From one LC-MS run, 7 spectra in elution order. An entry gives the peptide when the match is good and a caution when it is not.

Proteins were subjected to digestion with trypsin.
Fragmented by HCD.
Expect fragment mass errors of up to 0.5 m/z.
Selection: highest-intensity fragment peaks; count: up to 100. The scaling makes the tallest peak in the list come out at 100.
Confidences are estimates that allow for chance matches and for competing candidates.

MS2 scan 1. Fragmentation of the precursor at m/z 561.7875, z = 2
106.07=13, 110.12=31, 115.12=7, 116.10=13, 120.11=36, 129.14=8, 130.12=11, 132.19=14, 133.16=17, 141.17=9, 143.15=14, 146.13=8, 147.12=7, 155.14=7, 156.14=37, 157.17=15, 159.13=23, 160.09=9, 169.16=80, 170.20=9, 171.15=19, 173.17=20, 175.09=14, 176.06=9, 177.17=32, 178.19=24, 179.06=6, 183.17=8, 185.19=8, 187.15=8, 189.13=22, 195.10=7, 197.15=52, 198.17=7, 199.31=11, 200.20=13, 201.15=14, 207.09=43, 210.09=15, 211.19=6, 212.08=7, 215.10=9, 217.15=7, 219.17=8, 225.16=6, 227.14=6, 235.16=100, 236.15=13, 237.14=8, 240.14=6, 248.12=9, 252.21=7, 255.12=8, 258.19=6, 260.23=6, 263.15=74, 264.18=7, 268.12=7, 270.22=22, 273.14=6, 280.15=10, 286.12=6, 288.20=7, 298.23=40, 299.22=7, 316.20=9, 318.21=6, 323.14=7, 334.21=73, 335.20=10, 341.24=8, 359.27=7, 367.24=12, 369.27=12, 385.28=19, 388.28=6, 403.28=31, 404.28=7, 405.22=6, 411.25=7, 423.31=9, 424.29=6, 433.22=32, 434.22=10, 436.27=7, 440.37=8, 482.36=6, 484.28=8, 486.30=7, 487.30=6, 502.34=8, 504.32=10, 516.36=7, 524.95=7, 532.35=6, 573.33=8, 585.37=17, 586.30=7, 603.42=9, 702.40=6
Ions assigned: y_1+ at 106.07 | immonium F at 120.11 | y_2-H2O+ at 189.13 | y_2+ at 207.09 | a_2+ at 235.16 | b_2+ at 263.15 | y_3-H2O+ at 288.20 | b_3-H2O+ at 316.20 | b_3+ at 334.21 | y_4-H2O+ at 385.28 | y_4+ at 403.28 | y_4+ isotope at 404.28 | b_4+ at 433.22 | b_4+ isotope at 434.22 | y_5-H2O+ at 484.28 | y_5+ at 502.34 | y_6-H2O+ at 585.37 | y_6-H2O+ isotope at 586.30 | y_6+ at 603.42 | b_7-H2O+ at 702.40
Peptide matches:
* DFAVSTVPVTS (0.99)

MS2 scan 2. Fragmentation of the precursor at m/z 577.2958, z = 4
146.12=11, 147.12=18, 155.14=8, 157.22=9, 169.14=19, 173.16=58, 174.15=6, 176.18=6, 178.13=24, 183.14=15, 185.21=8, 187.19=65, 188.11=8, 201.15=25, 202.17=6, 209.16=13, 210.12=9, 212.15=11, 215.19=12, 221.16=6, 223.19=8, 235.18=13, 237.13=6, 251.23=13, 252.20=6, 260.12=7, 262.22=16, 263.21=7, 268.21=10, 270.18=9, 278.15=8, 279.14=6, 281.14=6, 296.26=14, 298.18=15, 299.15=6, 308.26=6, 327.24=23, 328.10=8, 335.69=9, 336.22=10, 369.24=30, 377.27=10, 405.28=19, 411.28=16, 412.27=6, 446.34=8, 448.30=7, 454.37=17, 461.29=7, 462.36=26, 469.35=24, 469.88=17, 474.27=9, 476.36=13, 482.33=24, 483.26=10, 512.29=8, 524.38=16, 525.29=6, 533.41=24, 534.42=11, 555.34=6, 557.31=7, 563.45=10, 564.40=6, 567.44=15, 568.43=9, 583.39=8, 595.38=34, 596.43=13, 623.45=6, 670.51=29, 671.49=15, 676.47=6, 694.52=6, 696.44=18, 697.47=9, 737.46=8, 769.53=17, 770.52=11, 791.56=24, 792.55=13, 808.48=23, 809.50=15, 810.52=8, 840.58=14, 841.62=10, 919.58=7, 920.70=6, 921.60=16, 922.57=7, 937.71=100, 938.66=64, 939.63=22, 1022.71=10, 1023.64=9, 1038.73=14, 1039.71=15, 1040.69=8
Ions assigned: y_1+ at 147.12 | a_2+ at 173.16 | b_2-H2O+ at 183.14 | b_2+ at 201.15 | y_2+ at 262.22 | b_3-H2O+ at 296.26 | y_4+ at 462.36 | y_5+ at 533.41 | y_6+ at 670.51 | y_6+ isotope at 671.49 | y_7+ or b_14++ at 769.53 | y_8+ at 840.58 | y_9-H2O+ at 919.58 | y_9+ at 937.71 | y_9+ isotope at 938.66 | y_10+ at 1038.73
Peptide matches:
* VTLAC[Carbamidomethyl]HLPNDFTPAVHASLDK (0.99)

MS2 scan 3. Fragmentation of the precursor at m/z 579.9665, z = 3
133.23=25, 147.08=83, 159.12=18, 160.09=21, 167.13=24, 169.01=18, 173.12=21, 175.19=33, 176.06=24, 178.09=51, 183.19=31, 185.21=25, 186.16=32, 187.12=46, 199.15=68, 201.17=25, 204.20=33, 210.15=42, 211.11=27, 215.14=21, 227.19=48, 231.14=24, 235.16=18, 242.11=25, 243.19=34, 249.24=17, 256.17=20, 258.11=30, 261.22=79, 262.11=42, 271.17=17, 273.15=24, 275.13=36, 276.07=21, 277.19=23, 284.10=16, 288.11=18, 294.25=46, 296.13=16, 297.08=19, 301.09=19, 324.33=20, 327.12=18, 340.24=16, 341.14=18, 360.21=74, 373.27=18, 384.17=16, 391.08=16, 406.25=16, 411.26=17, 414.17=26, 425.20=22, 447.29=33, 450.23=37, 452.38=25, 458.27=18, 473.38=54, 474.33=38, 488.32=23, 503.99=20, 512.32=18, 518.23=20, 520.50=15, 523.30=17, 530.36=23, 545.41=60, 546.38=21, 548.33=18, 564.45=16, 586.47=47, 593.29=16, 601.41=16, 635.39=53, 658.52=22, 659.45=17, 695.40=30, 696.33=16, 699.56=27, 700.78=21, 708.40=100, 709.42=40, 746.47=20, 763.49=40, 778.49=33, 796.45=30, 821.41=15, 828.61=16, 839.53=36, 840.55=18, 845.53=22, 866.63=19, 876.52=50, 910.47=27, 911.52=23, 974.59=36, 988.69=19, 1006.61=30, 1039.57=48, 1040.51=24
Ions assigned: y_1+ at 147.08 | b_1+ at 159.12 | y_2-H2O+ at 186.16 | y_2+ at 204.20 | y_3-H2O+ at 243.19 | b_2+ at 256.17 | y_3+ at 261.22 | y_4+ at 360.21 | y_9++ at 450.23 | y_5+ at 473.38 | b_9++ at 520.50 | y_6+ at 586.47 | b_5+ at 593.29 | y_7+ at 699.56 | b_6+ at 708.40 | b_6+ isotope at 709.42 | b_15++ at 796.45 | b_7-H2O+ at 821.41 | y_8+ at 828.61 | b_7+ at 839.53 | b_7+ isotope at 840.55 | b_8+ at 910.47 | b_9+ at 1039.57 | b_9+ isotope at 1040.51
Peptide matches:
* [Carbamidomethyl]-TPHAEDMAELIIVGGK (0.40)
* TPH[Carbamidomethyl]AEDMAELIIVGGK (0.25)
* TPHAE[Carbamidomethyl]DMAELIIVGGK (0.05)
The fragments leave the site open.

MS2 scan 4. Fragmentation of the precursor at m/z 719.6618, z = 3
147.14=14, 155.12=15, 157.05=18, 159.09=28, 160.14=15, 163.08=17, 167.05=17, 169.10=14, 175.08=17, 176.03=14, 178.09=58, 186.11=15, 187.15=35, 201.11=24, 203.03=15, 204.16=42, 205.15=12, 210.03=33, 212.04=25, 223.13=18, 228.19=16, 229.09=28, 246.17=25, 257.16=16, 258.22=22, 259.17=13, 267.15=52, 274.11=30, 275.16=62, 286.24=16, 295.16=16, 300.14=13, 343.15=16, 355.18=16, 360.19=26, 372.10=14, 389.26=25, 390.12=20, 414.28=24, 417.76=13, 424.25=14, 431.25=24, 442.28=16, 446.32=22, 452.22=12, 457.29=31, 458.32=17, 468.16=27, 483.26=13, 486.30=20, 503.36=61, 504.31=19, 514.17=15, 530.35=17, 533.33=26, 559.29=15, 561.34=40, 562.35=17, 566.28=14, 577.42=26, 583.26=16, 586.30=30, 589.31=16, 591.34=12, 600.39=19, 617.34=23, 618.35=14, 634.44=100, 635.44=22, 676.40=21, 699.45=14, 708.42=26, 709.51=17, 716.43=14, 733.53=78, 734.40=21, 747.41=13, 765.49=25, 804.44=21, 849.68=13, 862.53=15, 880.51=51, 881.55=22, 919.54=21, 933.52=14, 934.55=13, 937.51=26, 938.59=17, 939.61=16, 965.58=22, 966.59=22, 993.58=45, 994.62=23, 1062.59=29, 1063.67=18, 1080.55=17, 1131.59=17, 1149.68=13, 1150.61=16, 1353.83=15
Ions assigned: -
Peptide matches: no confident match

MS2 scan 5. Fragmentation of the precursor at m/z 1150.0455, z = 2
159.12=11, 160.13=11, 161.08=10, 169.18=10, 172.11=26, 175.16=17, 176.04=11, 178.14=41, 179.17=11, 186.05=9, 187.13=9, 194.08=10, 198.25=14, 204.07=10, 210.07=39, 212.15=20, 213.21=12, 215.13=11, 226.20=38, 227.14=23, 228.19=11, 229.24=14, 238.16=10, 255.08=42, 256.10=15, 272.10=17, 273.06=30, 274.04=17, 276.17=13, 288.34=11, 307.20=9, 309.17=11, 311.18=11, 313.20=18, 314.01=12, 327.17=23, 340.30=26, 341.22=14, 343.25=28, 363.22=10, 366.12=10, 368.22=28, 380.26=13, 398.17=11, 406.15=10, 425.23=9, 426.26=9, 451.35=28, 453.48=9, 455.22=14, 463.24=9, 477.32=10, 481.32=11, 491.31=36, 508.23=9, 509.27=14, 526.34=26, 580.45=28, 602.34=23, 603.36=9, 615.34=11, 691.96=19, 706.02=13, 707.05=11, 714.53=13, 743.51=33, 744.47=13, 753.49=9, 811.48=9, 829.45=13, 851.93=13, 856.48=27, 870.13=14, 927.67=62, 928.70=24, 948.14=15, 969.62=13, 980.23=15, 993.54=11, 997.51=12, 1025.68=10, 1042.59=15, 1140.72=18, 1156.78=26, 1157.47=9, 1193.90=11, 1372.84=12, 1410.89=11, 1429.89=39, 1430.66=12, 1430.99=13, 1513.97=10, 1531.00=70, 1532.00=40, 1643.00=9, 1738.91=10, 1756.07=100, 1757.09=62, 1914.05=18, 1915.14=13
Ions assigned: b_2+ at 172.11 | y_1+ at 175.16 | b_3-H2O+ at 255.08 | b_3+ at 273.06 | y_2+ at 288.34 | b_4-H2O+ at 368.22 | b_5-H2O+ at 425.23 | y_3+ at 451.35 | b_6-H2O+ at 526.34 | y_4+ at 580.45 | y_5+ at 743.51 | y_5+ isotope at 744.47 | y_6+ at 856.48 | y_7+ or b_10+ at 927.67 | b_11-NH3+ at 997.51 | y_8-NH3+ at 1025.68 | y_8+ at 1042.59 | y_9+ at 1156.78 | y_11+ or b_14+ at 1372.84 | y_12+ at 1429.89 | y_13+ at 1531.00 | y_13+ isotope at 1532.00 | y_15-NH3+ at 1738.91 | y_15+ at 1756.07 | y_15+ isotope at 1757.09 | y_17+ at 1914.05 | y_17+ isotope at 1915.14
Peptide matches:
* [Carbamidomethyl]-GGTLGTPQTGSENDALYEYLR (0.55)

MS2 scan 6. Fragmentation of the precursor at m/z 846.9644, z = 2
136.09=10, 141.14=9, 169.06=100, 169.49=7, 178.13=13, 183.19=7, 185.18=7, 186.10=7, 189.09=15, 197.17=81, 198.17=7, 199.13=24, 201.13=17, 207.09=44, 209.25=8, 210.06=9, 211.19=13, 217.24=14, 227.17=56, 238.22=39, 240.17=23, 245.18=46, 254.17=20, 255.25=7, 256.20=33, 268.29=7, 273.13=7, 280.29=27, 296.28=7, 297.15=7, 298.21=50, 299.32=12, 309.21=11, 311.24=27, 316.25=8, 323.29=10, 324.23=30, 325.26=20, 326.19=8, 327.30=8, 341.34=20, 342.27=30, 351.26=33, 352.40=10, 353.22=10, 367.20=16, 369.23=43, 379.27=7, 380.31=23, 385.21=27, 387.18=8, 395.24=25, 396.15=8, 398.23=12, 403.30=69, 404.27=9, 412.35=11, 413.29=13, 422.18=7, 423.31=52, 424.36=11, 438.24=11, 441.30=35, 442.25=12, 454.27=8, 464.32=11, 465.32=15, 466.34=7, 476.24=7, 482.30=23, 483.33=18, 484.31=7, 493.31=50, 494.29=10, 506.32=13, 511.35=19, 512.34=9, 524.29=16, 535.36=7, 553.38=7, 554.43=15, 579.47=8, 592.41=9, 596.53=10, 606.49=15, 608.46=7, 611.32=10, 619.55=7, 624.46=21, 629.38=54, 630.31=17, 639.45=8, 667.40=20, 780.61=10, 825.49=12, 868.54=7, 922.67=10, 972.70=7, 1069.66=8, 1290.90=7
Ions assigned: y_2-H2O+ at 189.09 | y_2+ at 207.09 | b_3+ at 240.17 | b_4+ at 311.24 | b_5-H2O+ at 380.31 | y_4-H2O+ at 385.21 | b_5+ at 398.23 | y_4+ at 403.30 | y_4+ isotope at 404.27 | b_6-H2O+ at 493.31 | b_6-H2O+ isotope at 494.29 | b_6+ at 511.35 | b_6+ isotope at 512.34 | b_7-H2O+ at 606.49 | y_6-H2O+ at 611.32 | b_7+ at 624.46 | y_6+ at 629.38 | y_6+ isotope at 630.31 | y_8+ at 825.49 | b_9+ at 868.54 | y_9+ at 972.70 | y_10+ at 1069.66 | b_13+ at 1290.90
Peptide matches:
* AAPASILPFPVPEPVTS (0.99)

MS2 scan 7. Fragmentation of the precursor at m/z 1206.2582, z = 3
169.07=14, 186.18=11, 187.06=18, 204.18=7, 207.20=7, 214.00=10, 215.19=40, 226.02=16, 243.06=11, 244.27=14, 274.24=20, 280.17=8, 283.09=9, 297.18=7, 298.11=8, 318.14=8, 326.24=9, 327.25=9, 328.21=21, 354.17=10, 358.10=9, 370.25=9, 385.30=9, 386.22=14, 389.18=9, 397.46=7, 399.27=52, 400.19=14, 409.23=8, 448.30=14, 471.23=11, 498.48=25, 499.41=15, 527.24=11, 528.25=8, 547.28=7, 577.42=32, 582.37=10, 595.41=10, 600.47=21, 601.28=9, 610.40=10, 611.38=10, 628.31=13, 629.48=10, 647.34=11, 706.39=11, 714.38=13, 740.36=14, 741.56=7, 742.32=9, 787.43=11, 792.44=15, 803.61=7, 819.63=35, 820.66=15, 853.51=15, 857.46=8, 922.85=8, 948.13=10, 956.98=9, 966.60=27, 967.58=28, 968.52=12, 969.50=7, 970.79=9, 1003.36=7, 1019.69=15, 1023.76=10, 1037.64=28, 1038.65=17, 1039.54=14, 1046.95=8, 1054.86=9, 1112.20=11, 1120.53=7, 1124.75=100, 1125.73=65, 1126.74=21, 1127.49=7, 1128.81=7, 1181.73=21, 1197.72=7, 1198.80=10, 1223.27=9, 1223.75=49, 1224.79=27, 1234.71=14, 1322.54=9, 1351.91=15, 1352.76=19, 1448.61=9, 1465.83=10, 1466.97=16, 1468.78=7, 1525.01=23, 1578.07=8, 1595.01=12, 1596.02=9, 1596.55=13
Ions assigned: b_2+ at 215.19 | b_3+ at 328.21 | b_4+ at 399.27 | b_4+ isotope at 400.19 | y_3+ at 448.30 | b_5+ at 498.48 | y_4+ at 577.42 | b_6+ at 611.38 | y_5+ at 706.39 | b_7+ at 740.36 | b_7+ isotope at 741.56 | y_6+ at 819.63 | y_6+ isotope at 820.66 | y_7+ at 966.60 | y_8-H2O+ at 1019.69 | y_8+ at 1037.64 | y_8+ isotope at 1038.65 | y_18++ at 1046.95 | y_9+ at 1124.75 | y_9+ isotope at 1125.73 | b_22++ at 1197.72 | y_10+ at 1223.75 | y_10+ isotope at 1224.79 | y_11+ at 1351.91 | y_12+ at 1465.83 | b_14+ at 1525.01 | y_13+ at 1595.01 | y_13+ isotope at 1596.02
Peptide matches:
* DVLAVIEKPTGSE[Carbamidomethyl]QPAGC[Carbamidomethyl]LENQVSAFLEEIC[Carbamidomethyl]R (0.45)
* DVLAVIEK[Carbamidomethyl]PTGSEQPAGC[Carbamidomethyl]LENQVSAFLEEIC[Carbamidomethyl]R (0.15)
* DVLAVIE[Carbamidomethyl]KPTGSEQPAGC[Carbamidomethyl]LENQVSAFLEEIC[Carbamidomethyl]R (0.05)
The fragments leave the site open.